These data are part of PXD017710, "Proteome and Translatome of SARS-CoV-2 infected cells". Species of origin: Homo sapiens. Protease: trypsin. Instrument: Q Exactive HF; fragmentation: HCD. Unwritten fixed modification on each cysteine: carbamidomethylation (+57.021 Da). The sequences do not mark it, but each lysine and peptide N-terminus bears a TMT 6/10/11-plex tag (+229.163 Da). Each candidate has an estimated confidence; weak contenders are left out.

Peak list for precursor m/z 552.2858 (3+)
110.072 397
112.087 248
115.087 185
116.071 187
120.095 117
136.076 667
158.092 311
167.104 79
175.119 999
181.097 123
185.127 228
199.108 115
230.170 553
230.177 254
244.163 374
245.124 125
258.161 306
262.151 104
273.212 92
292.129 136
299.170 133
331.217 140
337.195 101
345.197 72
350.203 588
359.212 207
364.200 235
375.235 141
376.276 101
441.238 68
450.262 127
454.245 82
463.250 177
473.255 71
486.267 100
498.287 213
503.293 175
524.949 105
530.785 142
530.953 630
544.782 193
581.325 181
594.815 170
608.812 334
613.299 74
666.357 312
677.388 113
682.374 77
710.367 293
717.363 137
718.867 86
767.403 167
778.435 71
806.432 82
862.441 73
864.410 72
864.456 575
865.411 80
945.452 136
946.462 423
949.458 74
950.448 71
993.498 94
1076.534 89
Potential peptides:
#1 ERM(ox)EPTYQLSR (confident)
Modified residues: oxidation on M3
Chemical formula: C67[13C]4H116N19[15N]O23S
Calculated monoisotopic mass: 1653.8347 Da
Error: +0.5 ppm
Cleavages seen: 10 of 10
Source protein: Syntaxin-binding protein 2 (STXBP2, Q15833)
Species: Homo sapiens
Peak annotations: [(175.119, "y1"), (262.151, "y2"), (375.235, "y3"), (503.293, "y4"), (666.357, "y5"), (767.403, "y6"), (864.456, "y7"), (993.498, "y8"), (359.212, "b1"), (258.161, "b2++"), (158.092, "y1-NH3"), (245.124, "y2-NH3"), (486.267, "y4-NH3"), (1076.534, "y9-CH4SO"), (498.287, "b2-NH3"), (331.217, "a1"), (530.953, "p-CH4SO+++"), (112.087, "imm(R-NH3)"), (136.076, "imm(Y)"), (230.170, "whole tag")]